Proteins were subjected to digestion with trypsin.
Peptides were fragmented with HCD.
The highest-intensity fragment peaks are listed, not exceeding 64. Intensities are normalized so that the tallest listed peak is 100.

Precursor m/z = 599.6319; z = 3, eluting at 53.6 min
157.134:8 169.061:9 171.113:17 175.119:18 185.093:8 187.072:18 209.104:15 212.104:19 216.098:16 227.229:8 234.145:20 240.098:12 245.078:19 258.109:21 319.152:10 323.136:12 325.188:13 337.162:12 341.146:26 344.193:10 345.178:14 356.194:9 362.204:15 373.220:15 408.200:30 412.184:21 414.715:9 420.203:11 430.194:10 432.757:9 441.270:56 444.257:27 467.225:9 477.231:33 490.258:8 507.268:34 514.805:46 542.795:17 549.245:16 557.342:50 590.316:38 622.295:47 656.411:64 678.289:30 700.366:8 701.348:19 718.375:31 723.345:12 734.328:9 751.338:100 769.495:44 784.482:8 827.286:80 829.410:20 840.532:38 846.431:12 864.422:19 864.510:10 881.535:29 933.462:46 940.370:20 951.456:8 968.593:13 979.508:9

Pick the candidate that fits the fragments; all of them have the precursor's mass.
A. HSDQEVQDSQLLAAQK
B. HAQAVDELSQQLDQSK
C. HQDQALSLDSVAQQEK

HAQAVDELSQQLDQSK, labeled B. Matches among the b and y ions: 0 for A, 15 for B and 0 for C.

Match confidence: 99%
Marked peaks:
234.145 → y2
362.204 → y3
477.231 → y4
590.316 → y5
718.375 → y6
846.431 → y7
933.462 → y8
209.104 → b2
337.162 → b3
408.200 → b4
507.268 → b5
622.295 → b6
751.338 → b7
864.422 → b8
951.456 → b9
344.193 → y3-H2O
345.178 → y3-NH3
700.366 → y6-H2O
701.348 → y6-NH3
829.410 → y7-NH3
414.715 → y7-H2O²⁺
319.152 → b3-H2O
467.225 → b9-H2O²⁺
723.345 → a7